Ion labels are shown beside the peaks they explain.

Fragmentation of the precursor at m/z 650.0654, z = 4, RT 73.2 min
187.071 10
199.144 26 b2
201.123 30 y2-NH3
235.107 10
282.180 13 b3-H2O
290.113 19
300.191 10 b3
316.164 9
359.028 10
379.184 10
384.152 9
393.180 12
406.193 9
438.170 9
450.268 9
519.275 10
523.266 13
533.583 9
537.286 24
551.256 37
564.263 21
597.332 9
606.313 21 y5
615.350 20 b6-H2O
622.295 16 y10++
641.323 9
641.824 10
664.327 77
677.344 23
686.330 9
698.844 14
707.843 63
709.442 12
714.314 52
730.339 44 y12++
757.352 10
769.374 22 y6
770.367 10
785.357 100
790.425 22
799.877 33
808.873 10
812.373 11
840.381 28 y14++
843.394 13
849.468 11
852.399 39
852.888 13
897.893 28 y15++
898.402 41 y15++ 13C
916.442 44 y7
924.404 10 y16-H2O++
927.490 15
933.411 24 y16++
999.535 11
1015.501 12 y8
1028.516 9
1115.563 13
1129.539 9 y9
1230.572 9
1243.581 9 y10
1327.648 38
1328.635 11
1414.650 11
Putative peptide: VVTVFSVADGYSENNVFYGH(+57.02)HAK - very low, 35%; or VVTVFSVADGYSENNVFYGHH(+57.02)AK - very low, 35%; or something unlisted - very low, 30%
The peaks do not settle the modification site.
Precursor neutral mass: 2596.232 Da

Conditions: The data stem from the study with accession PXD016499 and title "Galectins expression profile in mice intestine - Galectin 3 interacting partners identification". Species sampled: Mus musculus. Enzyme: trypsin. Ions fragmented via HCD.